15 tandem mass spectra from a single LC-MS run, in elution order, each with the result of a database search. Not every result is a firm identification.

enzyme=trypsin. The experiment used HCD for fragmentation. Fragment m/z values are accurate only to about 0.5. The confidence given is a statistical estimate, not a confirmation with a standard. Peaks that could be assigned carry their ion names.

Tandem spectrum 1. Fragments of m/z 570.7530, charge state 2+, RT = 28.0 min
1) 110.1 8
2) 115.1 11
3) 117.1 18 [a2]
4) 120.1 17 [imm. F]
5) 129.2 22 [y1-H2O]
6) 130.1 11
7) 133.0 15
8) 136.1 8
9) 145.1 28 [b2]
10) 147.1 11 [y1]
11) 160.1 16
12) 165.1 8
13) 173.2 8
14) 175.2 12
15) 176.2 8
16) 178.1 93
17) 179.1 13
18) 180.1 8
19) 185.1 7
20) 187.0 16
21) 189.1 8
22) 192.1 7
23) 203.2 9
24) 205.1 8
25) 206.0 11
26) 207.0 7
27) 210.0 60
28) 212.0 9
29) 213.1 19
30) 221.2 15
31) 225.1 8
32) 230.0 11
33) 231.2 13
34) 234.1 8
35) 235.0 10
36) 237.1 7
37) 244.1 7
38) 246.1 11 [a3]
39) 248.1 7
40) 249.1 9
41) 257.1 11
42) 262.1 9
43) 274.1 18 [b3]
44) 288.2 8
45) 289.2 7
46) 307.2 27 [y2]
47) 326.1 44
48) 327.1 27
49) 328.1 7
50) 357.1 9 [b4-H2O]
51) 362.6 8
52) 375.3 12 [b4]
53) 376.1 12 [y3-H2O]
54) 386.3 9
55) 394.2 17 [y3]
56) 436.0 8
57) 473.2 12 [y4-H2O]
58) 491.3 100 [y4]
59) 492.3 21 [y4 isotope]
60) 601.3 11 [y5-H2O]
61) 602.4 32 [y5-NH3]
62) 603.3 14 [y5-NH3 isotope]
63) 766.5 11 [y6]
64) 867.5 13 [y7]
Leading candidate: SGETFQPSC[Carbamidomethyl]K
Certainty: 99%

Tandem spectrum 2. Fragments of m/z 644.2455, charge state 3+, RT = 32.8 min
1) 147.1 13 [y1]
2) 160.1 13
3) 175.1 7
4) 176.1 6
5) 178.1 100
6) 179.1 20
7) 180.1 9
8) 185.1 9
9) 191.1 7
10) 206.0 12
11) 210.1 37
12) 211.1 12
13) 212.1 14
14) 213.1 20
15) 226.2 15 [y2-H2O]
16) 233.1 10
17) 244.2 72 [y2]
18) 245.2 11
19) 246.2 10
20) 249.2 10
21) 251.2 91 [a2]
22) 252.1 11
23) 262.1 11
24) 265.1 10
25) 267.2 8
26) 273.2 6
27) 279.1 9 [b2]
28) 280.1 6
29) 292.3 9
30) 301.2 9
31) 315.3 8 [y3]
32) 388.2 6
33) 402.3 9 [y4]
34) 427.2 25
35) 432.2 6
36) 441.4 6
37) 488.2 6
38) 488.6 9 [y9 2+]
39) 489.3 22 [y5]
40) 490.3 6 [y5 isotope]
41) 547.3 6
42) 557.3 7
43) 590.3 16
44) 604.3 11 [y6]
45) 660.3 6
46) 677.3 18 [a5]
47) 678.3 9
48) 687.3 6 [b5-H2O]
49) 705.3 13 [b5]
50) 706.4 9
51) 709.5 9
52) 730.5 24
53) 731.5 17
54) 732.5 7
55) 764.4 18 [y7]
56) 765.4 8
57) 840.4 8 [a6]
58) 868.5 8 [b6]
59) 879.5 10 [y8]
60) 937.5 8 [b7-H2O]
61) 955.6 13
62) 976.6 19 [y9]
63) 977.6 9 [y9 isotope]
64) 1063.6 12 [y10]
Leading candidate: DYC[Carbamidomethyl]EHYSPDC[Carbamidomethyl]DSSAPK
Certainty: 99%

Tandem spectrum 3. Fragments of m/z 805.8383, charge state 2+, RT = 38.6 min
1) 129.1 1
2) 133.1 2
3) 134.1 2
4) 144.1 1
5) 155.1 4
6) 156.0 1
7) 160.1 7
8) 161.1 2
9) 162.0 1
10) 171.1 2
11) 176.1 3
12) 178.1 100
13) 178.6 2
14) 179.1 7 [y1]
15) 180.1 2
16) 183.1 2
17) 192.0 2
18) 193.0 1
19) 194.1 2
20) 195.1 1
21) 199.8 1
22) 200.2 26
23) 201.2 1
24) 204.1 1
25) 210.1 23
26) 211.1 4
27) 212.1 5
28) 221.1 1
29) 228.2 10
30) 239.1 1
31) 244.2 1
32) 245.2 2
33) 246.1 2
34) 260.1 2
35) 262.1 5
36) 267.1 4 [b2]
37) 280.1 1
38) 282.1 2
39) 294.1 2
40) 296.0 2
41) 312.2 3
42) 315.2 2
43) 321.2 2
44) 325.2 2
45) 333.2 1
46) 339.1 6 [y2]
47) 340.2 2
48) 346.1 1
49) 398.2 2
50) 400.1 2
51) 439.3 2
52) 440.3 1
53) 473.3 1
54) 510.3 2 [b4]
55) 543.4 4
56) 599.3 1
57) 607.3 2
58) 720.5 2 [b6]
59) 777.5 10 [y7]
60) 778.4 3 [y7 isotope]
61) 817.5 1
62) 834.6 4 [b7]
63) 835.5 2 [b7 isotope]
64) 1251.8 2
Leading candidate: HEENPINPGVGQC[Carbamidomethyl]C[Carbamidomethyl]
Certainty: 90%

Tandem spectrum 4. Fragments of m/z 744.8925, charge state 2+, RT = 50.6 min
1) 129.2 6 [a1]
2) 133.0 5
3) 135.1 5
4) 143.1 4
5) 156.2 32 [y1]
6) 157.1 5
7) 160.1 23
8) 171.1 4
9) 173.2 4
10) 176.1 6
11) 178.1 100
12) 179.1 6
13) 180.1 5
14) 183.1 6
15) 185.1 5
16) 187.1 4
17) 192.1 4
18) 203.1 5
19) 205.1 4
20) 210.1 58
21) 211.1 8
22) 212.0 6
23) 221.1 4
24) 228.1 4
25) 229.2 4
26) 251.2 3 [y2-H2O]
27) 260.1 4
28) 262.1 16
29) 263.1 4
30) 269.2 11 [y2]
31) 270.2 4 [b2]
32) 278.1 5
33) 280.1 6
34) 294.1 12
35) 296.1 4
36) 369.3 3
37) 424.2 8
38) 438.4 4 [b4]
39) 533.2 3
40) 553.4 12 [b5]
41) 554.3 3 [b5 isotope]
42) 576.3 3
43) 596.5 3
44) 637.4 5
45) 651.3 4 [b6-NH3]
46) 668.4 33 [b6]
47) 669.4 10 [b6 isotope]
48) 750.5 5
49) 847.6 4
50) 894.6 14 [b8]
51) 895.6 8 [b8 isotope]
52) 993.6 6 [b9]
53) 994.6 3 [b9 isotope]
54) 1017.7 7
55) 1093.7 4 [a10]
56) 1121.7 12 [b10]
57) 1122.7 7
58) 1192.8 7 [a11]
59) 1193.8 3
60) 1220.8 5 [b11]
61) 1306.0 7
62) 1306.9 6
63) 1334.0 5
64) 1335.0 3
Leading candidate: RLPADDPEVQVLH
Certainty: 99%

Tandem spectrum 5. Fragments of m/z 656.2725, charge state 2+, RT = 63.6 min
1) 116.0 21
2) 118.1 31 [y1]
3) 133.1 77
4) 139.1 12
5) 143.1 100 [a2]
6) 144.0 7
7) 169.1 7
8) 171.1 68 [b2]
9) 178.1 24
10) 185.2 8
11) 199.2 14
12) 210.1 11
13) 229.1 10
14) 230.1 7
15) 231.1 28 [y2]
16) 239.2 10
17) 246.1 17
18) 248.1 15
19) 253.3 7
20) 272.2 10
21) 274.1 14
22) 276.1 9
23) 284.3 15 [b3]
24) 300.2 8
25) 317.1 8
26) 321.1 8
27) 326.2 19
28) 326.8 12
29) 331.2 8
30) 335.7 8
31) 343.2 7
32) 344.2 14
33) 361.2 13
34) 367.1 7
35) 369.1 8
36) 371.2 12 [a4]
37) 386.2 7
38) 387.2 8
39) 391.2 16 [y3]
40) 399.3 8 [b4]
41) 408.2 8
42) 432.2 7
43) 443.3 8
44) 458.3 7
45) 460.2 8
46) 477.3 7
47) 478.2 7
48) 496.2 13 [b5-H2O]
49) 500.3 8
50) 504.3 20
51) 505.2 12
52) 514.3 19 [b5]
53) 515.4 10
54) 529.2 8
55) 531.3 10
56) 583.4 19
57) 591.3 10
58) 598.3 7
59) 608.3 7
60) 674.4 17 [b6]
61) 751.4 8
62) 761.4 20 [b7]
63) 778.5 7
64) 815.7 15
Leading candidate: AVLDDC[Carbamidomethyl]SC[Carbamidomethyl]C[Carbamidomethyl]LV
Certainty: 99%

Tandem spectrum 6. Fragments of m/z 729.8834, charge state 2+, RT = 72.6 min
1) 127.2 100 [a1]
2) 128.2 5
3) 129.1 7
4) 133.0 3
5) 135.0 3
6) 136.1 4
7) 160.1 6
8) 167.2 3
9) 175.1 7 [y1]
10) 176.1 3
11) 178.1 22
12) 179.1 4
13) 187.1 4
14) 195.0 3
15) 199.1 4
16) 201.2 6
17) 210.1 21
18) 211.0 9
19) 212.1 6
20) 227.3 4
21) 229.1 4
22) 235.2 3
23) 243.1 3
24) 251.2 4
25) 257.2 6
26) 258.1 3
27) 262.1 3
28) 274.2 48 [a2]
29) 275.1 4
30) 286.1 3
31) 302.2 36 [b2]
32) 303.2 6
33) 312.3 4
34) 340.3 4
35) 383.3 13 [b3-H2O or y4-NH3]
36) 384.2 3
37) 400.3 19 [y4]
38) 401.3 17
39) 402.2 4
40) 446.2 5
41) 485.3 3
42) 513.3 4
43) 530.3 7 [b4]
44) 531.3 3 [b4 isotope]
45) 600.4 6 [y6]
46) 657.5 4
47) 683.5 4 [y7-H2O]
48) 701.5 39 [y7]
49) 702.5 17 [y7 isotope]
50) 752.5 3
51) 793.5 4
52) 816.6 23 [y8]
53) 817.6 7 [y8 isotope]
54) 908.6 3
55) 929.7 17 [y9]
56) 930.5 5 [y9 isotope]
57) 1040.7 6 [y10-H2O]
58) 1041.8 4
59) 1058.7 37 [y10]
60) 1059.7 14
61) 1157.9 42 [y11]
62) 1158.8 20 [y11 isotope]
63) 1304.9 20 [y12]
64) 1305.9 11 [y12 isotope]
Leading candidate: [Carbamidomethyl]-PFVELDTSLPAGR
Certainty: 75%
Close rivals: anything else (prob. 25%)

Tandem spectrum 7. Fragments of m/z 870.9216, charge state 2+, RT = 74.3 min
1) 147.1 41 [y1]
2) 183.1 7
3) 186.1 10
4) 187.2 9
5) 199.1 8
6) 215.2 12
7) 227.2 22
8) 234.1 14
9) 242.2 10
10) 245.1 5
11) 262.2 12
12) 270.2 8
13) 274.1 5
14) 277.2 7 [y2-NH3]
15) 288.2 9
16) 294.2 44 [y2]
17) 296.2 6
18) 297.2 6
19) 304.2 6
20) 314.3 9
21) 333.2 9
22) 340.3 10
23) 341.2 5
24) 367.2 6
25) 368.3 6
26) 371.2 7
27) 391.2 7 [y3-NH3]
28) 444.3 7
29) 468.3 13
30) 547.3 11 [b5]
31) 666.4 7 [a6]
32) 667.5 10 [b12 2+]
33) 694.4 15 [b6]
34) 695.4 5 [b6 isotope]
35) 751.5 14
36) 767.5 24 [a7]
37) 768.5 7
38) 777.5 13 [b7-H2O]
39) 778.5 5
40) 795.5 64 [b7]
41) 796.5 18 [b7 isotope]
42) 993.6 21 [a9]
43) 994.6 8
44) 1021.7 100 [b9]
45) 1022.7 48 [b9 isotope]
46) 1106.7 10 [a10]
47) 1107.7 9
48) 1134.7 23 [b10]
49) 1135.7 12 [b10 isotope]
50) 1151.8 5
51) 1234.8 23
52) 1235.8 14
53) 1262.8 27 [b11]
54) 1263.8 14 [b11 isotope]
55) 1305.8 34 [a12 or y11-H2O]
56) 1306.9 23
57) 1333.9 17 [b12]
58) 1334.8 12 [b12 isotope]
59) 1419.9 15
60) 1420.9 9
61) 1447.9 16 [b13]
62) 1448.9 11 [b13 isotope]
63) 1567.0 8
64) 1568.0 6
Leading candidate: RFGGEFTPELQANFQ
Certainty: 99%

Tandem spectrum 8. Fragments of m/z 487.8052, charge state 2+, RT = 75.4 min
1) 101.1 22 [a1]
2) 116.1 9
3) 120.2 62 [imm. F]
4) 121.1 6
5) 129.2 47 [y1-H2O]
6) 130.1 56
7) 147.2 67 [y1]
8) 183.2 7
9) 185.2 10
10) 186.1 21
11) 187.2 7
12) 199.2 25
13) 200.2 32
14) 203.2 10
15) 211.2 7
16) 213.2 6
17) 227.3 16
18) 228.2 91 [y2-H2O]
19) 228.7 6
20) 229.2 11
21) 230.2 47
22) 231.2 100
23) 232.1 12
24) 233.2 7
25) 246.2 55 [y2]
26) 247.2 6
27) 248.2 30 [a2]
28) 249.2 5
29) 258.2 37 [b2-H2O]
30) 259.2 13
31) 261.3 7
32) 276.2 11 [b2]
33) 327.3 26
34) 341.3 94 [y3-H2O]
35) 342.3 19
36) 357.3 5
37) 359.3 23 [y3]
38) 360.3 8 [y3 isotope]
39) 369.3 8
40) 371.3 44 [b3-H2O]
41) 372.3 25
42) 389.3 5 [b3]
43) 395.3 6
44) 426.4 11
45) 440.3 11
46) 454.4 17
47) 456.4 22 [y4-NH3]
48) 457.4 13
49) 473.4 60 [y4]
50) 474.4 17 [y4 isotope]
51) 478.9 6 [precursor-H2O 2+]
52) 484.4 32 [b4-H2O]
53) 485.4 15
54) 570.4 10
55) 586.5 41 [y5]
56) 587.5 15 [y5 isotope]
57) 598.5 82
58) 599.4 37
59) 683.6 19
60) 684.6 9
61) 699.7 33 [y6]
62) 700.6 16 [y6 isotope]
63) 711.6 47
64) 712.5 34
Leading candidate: QFLINLVK
Certainty: 99%

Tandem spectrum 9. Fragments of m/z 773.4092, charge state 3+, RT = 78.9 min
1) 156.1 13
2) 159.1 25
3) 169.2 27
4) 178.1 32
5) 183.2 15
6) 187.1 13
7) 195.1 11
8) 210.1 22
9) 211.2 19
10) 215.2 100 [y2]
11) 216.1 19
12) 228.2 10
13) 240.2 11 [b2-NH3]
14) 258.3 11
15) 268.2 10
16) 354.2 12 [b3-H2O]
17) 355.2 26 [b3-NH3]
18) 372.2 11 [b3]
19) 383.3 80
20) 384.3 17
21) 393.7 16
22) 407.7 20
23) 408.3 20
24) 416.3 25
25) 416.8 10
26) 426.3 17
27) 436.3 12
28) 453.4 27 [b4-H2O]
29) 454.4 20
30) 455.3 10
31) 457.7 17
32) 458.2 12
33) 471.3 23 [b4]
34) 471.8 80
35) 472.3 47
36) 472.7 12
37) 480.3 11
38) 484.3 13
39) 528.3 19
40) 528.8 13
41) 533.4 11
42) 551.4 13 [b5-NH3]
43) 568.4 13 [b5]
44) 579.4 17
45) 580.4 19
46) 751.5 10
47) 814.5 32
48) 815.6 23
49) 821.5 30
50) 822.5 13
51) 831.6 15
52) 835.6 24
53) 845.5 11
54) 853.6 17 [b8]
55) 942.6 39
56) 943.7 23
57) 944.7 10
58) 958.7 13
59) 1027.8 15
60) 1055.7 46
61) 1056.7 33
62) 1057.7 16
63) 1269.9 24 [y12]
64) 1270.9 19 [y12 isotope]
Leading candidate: QQDVPLGDPVPPSQLGPHQLPV
Certainty: 85%
Close rivals: anything else (prob. 15%)

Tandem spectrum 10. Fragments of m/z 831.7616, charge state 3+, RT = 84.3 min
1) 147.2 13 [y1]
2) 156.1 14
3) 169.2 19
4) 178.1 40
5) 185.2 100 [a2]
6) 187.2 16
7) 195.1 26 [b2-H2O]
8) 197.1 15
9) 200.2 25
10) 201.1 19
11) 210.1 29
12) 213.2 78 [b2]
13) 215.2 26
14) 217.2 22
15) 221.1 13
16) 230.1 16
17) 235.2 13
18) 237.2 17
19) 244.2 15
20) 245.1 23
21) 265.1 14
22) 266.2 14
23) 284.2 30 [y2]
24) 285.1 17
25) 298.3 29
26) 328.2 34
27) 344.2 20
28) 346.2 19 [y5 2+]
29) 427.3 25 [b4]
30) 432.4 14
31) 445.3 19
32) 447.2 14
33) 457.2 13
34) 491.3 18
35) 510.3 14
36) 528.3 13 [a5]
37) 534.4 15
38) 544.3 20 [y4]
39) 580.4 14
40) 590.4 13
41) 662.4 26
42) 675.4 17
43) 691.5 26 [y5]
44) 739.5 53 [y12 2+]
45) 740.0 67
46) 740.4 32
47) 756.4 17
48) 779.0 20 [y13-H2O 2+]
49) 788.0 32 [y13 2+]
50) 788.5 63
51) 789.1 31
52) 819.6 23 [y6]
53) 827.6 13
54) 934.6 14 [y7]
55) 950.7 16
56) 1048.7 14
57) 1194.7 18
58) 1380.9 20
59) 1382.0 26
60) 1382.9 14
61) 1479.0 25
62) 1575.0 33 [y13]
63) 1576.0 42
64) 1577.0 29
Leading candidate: LVVDETYVPPPFSDDKFIFHK
Certainty: 98%

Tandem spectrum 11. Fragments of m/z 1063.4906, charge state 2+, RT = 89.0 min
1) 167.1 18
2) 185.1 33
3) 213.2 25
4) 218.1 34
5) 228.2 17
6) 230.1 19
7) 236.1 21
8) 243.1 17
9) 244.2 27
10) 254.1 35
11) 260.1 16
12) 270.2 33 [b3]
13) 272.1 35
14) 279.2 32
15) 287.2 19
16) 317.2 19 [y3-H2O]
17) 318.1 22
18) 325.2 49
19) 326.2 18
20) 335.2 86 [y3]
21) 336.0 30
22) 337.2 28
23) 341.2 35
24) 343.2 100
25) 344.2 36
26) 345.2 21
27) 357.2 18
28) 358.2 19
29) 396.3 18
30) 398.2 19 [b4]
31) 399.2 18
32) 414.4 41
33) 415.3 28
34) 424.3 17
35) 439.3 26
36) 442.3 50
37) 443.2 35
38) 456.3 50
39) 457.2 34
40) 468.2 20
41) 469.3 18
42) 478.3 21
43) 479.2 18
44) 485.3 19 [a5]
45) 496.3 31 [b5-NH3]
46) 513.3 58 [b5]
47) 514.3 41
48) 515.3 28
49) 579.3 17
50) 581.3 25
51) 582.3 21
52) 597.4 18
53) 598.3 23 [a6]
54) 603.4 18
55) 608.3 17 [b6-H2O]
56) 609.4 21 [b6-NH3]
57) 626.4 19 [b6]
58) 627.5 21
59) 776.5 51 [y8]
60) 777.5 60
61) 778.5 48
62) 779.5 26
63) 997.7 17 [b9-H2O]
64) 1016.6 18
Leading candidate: GPDQDIEFIYTAPSSAVC[Carbamidomethyl]GV
Certainty: 85%
Close rivals: anything else (prob. 15%)

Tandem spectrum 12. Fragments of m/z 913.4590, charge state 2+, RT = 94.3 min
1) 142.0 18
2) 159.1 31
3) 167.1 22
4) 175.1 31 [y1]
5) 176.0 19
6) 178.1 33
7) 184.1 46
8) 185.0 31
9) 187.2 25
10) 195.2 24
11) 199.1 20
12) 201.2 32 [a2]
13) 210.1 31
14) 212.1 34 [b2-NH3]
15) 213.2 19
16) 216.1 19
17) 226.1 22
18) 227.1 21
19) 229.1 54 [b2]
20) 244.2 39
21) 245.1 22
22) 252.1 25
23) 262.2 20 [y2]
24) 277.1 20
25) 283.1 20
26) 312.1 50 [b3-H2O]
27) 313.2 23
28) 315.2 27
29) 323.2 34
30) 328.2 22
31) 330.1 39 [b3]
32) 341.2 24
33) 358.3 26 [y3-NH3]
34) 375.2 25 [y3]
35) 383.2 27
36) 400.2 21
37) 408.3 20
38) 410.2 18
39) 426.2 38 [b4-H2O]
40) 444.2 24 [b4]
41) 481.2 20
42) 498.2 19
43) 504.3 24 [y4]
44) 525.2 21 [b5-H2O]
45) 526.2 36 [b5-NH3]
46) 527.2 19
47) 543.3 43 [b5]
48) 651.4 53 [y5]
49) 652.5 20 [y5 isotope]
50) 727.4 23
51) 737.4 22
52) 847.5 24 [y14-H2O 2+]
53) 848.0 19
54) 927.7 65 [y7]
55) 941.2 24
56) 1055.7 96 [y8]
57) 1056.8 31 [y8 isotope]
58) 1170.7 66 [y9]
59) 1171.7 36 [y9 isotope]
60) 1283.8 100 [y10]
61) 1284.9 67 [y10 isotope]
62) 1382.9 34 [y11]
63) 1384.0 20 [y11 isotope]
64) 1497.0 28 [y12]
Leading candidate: [Carbamidomethyl]-GNTNVLDQYIFELSR
Certainty: 70%
Close rivals: anything else (prob. 30%)

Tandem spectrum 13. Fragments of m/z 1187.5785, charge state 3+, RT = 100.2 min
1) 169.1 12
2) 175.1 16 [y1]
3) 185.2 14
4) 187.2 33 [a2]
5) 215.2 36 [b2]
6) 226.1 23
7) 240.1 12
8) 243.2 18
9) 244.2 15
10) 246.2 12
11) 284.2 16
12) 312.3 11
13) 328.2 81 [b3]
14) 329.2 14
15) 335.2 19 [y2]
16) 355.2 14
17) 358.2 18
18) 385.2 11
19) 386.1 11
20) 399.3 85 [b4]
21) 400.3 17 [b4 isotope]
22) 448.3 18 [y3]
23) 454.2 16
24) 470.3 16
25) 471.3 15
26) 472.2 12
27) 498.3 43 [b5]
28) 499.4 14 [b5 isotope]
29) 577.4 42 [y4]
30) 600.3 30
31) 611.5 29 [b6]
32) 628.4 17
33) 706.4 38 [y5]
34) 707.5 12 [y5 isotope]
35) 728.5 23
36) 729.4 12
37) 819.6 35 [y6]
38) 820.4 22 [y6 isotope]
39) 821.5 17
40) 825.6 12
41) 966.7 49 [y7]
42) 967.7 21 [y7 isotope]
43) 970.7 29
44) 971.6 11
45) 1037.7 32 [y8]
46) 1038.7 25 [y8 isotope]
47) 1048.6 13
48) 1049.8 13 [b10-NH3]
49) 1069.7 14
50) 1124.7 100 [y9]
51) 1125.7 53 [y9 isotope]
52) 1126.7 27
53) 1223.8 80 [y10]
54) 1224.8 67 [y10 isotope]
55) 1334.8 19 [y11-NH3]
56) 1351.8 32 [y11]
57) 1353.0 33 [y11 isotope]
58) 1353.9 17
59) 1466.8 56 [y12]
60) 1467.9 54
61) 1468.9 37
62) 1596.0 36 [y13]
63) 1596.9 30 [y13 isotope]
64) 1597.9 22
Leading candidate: DVLAVIEKPTGSEQPAGC[Carbamidomethyl]LEN[Deamidated]QVSAFLEEIC[Carbamidomethyl]R
Certainty: 75%
Close rivals: DVLAVIEKPTGSEQPAGC[Carbamidomethyl]LENQ[Deamidated]VSAFLEEIC[Carbamidomethyl]R (prob. 20%)

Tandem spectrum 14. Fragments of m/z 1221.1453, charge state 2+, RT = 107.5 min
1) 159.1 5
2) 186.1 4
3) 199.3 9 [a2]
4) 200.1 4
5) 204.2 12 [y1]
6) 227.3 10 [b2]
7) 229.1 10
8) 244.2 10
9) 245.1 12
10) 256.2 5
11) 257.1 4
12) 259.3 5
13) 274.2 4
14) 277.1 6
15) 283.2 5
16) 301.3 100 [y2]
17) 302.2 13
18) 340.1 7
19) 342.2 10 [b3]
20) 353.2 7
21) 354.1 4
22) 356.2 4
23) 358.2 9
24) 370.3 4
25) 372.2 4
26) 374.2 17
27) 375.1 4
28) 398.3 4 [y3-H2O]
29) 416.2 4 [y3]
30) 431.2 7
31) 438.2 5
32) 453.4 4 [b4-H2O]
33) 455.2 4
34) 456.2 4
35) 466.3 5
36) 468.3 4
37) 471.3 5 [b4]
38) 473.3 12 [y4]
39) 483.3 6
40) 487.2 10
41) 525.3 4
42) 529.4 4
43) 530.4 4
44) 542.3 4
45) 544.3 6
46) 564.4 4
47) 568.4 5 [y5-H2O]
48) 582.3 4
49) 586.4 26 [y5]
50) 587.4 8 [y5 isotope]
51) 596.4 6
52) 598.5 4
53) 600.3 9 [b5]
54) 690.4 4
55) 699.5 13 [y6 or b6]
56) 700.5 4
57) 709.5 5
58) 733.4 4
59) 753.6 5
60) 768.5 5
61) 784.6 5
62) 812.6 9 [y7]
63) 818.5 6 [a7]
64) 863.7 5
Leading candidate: ILDEEVFEGDIQQLLIIGDPK[Carbamidomethyl]
Certainty: 75%
Close rivals: anything else (prob. 25%)

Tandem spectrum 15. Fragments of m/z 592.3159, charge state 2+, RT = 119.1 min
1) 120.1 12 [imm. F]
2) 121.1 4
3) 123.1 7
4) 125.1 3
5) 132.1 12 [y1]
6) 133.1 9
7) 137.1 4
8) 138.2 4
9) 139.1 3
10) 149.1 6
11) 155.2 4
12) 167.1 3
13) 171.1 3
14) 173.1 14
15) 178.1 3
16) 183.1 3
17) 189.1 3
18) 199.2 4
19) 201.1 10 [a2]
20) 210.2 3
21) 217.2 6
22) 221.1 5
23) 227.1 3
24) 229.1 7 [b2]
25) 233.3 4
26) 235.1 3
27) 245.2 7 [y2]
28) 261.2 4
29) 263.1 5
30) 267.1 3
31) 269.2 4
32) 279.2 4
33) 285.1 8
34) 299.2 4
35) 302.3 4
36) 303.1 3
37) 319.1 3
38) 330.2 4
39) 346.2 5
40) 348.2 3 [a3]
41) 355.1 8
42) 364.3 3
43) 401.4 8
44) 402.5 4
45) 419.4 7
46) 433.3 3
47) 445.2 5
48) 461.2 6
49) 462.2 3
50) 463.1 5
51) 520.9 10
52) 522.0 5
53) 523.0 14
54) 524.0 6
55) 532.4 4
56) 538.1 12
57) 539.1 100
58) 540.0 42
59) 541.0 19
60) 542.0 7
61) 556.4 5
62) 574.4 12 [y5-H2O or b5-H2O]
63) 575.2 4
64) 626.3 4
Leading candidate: IDFSEFLSLL
Certainty: 60%
Close rivals: anything else (prob. 40%)